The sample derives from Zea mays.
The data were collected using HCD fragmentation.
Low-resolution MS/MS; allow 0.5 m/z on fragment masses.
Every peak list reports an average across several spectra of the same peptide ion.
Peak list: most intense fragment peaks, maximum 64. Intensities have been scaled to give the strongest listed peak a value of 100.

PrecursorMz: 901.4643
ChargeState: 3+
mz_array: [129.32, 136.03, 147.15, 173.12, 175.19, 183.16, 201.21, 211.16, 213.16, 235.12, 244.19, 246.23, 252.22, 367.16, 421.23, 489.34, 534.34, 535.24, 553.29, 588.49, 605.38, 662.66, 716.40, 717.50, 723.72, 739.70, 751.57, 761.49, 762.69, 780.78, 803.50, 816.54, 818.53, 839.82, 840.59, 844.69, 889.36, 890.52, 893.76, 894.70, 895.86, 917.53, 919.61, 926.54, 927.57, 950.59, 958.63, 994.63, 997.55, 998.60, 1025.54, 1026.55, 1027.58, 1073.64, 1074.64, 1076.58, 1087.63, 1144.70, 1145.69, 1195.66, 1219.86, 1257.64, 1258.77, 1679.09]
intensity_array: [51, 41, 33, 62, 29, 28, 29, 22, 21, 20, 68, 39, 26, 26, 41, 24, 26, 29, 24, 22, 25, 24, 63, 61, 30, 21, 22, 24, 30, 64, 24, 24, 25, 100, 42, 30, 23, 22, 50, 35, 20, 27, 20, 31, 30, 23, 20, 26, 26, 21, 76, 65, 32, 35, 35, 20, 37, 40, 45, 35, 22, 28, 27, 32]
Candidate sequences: {"HNDSVYPLVPGHEIAGVVTEVGADVK": 0.99}
Modifications: none | Molecular formula: C120H188N32O39 | Calculated monoisotopic mass: 2701.3711 Da | Order not shown by the fragments: H1-N2, S4-V5, P7-L8, P10-G11, H12-E13, G16-V17, T19-E20, G22-D24
Peaks accounted for: imm Y (136.03), y1 (147.15), b2-NH3 (235.12), y2 (246.23), b2 (252.22), b3 (367.16), y5 (489.34), b5-H2O (535.24), b5 (553.29), y6 (588.49), b6 (716.40), b13++ (723.72), y15++ (762.69), y8 (818.53), y17++ (839.82), y18++ (889.36), b17++ (893.76), y9 (917.53), b8 (926.54), a9 (997.55), b9 (1025.54), y11 (1073.64), y12 (1144.70), y13 (1257.64), y13 M+1 (1258.77)